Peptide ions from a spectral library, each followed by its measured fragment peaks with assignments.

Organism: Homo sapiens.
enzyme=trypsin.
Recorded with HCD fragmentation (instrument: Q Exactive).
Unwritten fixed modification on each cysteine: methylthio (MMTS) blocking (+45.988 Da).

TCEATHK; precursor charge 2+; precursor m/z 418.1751
(68.223,73),
(70.066,151),
(71.086,223),
(72.082,212),
(74.061,563) a1,
(84.045,80) imm(E-H2O),
(84.081,126) imm(K-NH3),
(85.102,122),
(86.097,263),
(101.072,98),
(102.055,54) imm(E),
(110.072,143) imm(H),
(129.102,91) y1-H2O,
(147.113,91) y1,
(149.024,184),
(156.077,40),
(175.054,285),
(175.119,78),
(187.144,999),
(201.124,44),
(215.140,158),
(223.057,454) a2,
(239.115,41),
(251.052,145) b2,
(266.162,70) y2-H2O,
(276.167,96),
(284.173,113) y2,
(287.172,41),
(361.205,116),
(367.653,42) y6++,
(375.236,46),
(385.221,57) y3,
(405.209,58),
(439.196,41) internal EATH,
(456.257,112) y4,
(534.256,39),
(567.289,70) y5-H2O,
(585.300,221) y5,
(621.285,516),
(734.288,72)
Match confidence: very strong, 99%